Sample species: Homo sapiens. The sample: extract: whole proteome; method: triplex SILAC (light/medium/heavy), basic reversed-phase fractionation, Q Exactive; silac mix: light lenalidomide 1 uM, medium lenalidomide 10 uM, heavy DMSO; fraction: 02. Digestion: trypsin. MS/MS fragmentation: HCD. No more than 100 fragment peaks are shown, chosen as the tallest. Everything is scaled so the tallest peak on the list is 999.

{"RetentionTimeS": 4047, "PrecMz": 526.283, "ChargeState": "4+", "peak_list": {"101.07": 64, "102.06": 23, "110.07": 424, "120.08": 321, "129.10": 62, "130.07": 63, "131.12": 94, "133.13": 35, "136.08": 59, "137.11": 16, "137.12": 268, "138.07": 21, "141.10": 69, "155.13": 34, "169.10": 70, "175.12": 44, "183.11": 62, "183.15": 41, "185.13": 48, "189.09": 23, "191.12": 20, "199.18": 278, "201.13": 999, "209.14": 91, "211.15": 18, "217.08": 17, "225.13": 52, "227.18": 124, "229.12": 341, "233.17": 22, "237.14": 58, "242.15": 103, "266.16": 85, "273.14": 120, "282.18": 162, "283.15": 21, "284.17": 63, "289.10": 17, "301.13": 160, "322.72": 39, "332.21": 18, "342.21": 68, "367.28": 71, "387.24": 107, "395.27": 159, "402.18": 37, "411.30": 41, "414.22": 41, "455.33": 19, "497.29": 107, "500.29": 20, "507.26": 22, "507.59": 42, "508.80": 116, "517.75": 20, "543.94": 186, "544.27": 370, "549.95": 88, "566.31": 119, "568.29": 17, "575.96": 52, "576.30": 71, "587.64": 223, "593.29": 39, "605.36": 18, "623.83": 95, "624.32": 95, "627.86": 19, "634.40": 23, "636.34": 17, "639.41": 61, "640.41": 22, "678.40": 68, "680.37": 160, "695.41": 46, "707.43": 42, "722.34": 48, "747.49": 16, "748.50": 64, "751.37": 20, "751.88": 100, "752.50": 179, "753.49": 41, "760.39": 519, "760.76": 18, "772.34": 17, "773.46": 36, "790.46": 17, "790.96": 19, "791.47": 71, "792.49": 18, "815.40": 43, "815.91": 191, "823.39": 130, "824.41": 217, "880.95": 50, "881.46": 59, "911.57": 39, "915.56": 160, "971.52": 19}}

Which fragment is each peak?
175.12 -> y1 +R, 322.72 -> y5 2+, 773.46 -> y6 +E, 387.24 -> y6 2+, 508.80 -> y8 2+ +KD, 566.31 -> y9 2+ +D, 623.83 -> y10 2+ +D, 680.37 -> y11 2+ +L, 760.39 -> y12 2+ +C[+57.0215], 507.26 -> y12 3+, 824.41 -> y13 2+ +Q, 549.95 -> y13 3+, 880.95 -> y14 2+ +L, 587.64 -> y14 3+, 229.12 -> b2 +DL, 342.21 -> b3 +I, 500.29 -> y8-NH3 2+, 751.37 -> y12-H2O 2+, 751.88 -> y12-NH3 2+, 815.40 -> y13-H2O 2+, 815.91 -> y13-NH3 2+, 201.13 -> a2, 402.18 -> int LQC[+57.0215], 101.07 -> imm. Q, 102.06 -> imm. E, 881.46 -> y14 2+ 13C

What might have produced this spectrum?
DLILQC[+57.0215]LDDKDESIRLR
Match confidence: firm, 99%
Alternative assignments: none found

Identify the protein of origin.
AP-3 complex subunit delta-1 (AP3D1, O14617), residues 343 to 359.

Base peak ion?
The peak at m/z 201.13 is a2: the first 2 residues (DL), charge 1+, minus CO.

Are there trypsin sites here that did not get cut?
2 missed, following K10 and R15.

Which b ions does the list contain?
b2 and b3.